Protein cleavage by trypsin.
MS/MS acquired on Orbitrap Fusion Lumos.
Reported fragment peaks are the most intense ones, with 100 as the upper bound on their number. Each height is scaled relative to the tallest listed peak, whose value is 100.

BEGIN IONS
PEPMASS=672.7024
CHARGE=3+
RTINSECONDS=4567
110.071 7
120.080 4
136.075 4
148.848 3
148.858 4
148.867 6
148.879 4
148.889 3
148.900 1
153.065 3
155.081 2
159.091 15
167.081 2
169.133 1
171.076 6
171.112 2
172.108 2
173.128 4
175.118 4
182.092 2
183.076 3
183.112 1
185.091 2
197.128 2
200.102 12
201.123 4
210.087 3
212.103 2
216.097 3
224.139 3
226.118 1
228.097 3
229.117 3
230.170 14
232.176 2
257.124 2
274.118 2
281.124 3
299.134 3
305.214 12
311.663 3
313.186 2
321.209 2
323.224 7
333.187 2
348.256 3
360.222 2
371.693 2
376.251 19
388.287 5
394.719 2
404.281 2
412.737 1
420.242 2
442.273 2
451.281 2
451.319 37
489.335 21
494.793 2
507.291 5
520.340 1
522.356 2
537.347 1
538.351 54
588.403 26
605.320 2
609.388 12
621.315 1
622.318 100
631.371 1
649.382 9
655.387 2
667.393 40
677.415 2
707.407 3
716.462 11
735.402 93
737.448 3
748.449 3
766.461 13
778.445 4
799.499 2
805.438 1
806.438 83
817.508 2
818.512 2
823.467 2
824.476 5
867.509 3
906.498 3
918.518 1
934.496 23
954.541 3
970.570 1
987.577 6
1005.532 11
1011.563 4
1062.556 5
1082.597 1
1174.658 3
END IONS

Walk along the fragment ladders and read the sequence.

Charge 3+ and m/z 672.7024 put the neutral mass of the precursor at 2015.085 Da.

y ladder (C-terminus first), start = water + proton (19.018):
y1 451.319: +432.301 = K(+304.21)
y2 538.351: +87.032 = S
y3 667.393: +129.042 = E
y4 766.461: +99.068 = V
y5 867.509: +101.048 = T
y6 954.541: +87.032 = S
y7 1011.563: +57.022 = G
y8 1082.597: +71.034 = A
Last y ion to whole peptide (MH+): 933.50 = a gap, left open

Reading from the N-terminal end, the b series starts at a proton (1.007):
b1 376.251: +375.244 = A with the terminal +304.21
b2 507.291: +131.040 = M
b3 622.318: +115.027 = D
b4 735.402: +113.084 = L/I
b5 806.438: +71.036 = A
b6 934.496: +128.058 = Q
b7 1005.532: +71.036 = A
b8 1062.556: +57.024 = G

The sequence assigned to this spectrum is (+304.21)-AMDLAQAGSTVESK(+304.21), and its computed mass is 2015.085 Da. The steps do not tell L from I, so the letters chosen there are not shown by the ladders.

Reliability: confident
Peak labels: 172.11 (int. AQ-CO) | 173.13 (int. TV-CO) | 183.11 (int. TV-H2O) | 200.10 (int. AQ) | 201.12 (int. TV) | 216.10 (int. AGS) | 229.12 (int. DL) | 257.12 (int. QAG) | 305.21 (intact tag) | 313.19 (int. LAQ) | 348.26 (a1) | 376.25 (b1) | 451.32 (y1) | 507.29 (b2) | 520.34 (y2-H2O) | 538.35 (y2) | 622.32 (b3) | 649.38 (y3-H2O) | 667.39 (y3) | 707.41 (a4) | 735.40 (b4) | 748.45 (y4-H2O) | 766.46 (y4) | 778.45 (a5) | 806.44 (b5) | 867.51 (y5) | 906.50 (a6) | 934.50 (b6) | 954.54 (y6) | 1005.53 (b7) | 1011.56 (y7) | 1062.56 (b8) | 1082.60 (y8)